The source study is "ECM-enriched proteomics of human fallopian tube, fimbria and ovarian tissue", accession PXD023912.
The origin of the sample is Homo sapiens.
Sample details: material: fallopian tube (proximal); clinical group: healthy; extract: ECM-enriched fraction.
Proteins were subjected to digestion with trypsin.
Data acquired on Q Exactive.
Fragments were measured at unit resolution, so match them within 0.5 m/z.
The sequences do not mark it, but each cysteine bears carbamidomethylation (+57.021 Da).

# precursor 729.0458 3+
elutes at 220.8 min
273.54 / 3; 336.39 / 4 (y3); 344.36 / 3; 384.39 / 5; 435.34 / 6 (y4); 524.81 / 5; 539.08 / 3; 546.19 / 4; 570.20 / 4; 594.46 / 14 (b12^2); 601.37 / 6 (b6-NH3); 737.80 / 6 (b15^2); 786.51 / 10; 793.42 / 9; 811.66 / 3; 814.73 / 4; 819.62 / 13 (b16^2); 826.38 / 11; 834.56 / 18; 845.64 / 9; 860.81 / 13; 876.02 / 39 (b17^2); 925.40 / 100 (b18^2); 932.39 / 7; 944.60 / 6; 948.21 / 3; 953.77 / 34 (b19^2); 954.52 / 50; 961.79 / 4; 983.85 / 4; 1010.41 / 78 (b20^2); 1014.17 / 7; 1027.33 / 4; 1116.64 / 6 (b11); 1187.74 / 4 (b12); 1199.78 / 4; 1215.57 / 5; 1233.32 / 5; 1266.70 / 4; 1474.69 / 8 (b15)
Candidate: FQSAAIGALQEASEAYLVGLF
Posterior probability: 90%
Modifications: none; Formula: C101H153N23O31; Cleavages seen: 8 of 20; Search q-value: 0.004; From protein: Histone H3.3 (H3-3A, P84243); Protein positions: 85-105; Species: Homo sapiens; Termini: one end was not made by the enzyme